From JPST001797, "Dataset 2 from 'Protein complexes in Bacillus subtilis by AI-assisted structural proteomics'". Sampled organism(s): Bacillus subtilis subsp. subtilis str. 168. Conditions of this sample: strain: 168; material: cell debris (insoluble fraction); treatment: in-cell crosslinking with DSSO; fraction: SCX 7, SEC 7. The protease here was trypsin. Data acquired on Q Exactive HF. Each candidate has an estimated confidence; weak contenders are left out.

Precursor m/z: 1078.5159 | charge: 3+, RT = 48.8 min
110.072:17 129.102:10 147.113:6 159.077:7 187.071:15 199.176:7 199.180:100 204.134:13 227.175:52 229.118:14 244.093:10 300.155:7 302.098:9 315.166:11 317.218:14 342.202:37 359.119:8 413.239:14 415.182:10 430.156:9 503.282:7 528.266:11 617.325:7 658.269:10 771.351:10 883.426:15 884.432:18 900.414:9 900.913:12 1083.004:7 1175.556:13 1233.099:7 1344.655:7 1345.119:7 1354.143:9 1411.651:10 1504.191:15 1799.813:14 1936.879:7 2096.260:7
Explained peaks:
110.072 imm(H)
129.102 y1-H2O
147.113 y1
159.077 internal-DA-CO
187.071 internal-DA
199.180 a2
204.134 y2
227.175 b2
229.118 internal-LD
244.093 internal-DQ
300.155 internal-LDA
302.098 internal-DAD
315.166 internal-SVQ
317.218 y3
342.202 b3
359.119 internal-DQD
413.239 b4
415.182 internal-LDAD
430.156 internal-DADQ
503.282 y5
528.266 b5
617.325 y6
771.351 b7
883.426 y8
884.432 b8
900.414 y16^2
900.913 y16^2 13C
1175.556 y21^2
1344.655 y12
1345.119 y24-NH3^2
1504.191 y27^2
1799.813 y16
1936.879 y17
Top candidate: ILDADQDLSVQVHPNDEYANIHENGELGK, 0.99
Intensity explained: 90% | Backbone bonds with an ion: 15 of 28 | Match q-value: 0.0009 | From protein: Mannose-6-phosphate isomerase ManA (manA, O31646) | Protein positions: 85-113 | Species: Bacillus subtilis | Order not fixed by the main ion series: Q6-D7, S9-V12, P14-E17, Y18-I21, H22-E23, G25-E26